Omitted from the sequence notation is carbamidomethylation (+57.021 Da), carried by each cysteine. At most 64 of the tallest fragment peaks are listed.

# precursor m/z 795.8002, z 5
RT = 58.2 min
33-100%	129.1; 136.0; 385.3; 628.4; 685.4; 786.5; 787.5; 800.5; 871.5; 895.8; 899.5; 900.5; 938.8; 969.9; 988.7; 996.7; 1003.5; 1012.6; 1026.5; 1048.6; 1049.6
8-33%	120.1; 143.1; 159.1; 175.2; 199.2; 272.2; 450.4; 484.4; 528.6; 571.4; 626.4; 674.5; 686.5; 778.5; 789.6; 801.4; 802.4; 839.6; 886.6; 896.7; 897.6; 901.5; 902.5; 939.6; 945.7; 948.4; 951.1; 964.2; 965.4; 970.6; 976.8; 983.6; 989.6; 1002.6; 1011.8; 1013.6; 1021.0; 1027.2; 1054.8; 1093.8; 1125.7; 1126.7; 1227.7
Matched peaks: y1 +R at 175.2, y3 +PI at 385.3, y4 +V at 484.4, y5 +S at 571.4, y6 +G at 628.4, y7 +G at 685.4, y8 +D at 800.5, y10 +AV at 970.6, y13 +GTV at 1227.7, y16 2+ +VNH at 789.6, y18 2+ +PD at 895.8, y27 3+ at 951.1, y28 3+ +I at 988.7, b10 at 1125.7, b19 2+ at 1093.8, b26 3+ at 969.9, y18-H2O 2+ at 886.6, a1 at 129.1, b8 2+ or y9 2+ at 450.4, b7 or y23 3+ at 786.5, b23 3+ or a8 at 871.5, b8 or y9 at 899.5, y29 3+ or b28 3+ at 1026.5, Imm-Y at 136.0, Imm-W at 159.1, y7 M+1 at 686.5, y8 M+1 at 801.4, b10 M+1 at 1126.7
Match: RVDDVSNIIIWGNHSSTQYPDVNHGTVAVDGGSVPIR (high, 99%)
Calculated monoisotopic mass: 3973.9671 Da; Intensity explained: 49%; Backbone bonds with an ion: 14 of 36; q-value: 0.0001; Species: Exaiptasia diaphana; Order taken from the database: R1-I9, W11-Y19, P20-D21, V22-H24, G25-T26, A28-V29, P35-I36

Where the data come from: The biological material was derived from Exaiptasia diaphana. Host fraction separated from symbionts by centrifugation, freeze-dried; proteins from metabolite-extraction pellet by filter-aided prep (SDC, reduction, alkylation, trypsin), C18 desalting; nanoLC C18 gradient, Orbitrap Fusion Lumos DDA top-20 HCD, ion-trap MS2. Conditions of this sample: material: host tissue fraction (symbionts removed). Digest: trypsin. MS instrument: Orbitrap Fusion Lumos | fragmentation: HCD. MS2 resolution: low (0.5 m/z tolerance).